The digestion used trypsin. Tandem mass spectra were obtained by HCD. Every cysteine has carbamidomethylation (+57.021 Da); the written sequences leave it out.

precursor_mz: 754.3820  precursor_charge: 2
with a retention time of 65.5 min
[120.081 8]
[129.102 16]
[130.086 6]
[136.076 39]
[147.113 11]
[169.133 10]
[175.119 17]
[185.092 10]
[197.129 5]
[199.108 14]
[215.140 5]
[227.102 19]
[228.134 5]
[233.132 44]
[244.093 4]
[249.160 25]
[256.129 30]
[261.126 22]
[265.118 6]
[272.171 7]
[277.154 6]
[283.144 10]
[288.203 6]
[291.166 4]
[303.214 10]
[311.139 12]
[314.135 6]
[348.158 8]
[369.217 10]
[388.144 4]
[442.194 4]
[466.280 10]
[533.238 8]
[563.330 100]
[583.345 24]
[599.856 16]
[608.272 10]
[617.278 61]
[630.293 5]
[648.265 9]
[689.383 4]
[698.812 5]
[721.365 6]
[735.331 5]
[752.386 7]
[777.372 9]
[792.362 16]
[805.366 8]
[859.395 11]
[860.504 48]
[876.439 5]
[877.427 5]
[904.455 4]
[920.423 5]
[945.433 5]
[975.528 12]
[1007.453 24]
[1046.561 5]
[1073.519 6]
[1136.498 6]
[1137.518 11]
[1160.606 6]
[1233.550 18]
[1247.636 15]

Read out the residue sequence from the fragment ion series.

Precursor m/z = 754.3820, charge = 2+, neutral mass = 1506.749 Da.

From the C-terminus, the y series, with water plus one proton (19.018) as its origin:
y1 175.119: +156.101 = R
y2 272.171: +97.052 = P
y4 466.280: +194.109 = maybe P + P
y5 563.330: +97.050 = P
y(n) 860.504: +297.174 = an open gap
y(n) 975.528: +115.024 = D
y(n) 1046.561: +71.033 = A
y(n) 1160.606: +114.045 = N
y(n) 1247.636: +87.030 = S
Delta (MH+ - last y): 260.12 = a gap that may be L/I + M(+15.99), or P + Y (this step gives no order)

The b ladder begins at 1.007 (a proton) and is read from the N-terminus:
b2 261.126: +260.119 = a gap that may be L/I + M(+15.99), or P + Y (this step gives no order)
b3 348.158: +87.032 = S
b5 533.238: +185.080 = a gap that may be A + N, or G + Q (this step gives no order)
b6 648.265: +115.027 = D
b(n) 945.433: +297.168 = an open gap

Result: (260.119 Da)SNAD(297.168 Da)P(194.109 Da)PR, incomplete where a mass is shown.

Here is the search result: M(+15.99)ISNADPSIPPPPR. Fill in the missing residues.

M(+15.99)I weighs 260.119, for the gap of 260.119.
PSI weighs 297.169, for the gap of 297.168.
PP weighs 194.106, for the gap of 194.109.
The peptide's calculated mass is 1506.750 Da.

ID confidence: 99%
Peak annotations: 563.330 -> y5, 860.504 -> y8, 233.132 -> a2, 261.126 -> b2, 175.119 -> y1, 1247.636 -> y12, 975.528 -> y9, 466.280 -> y4, 648.265 -> b6, 533.238 -> b5, 348.158 -> b3, 272.171 -> y2, 1160.606 -> y11, 1046.561 -> y10, 197.129 -> b2-CH4SO, 945.433 -> b9, 388.144 -> SNAD internal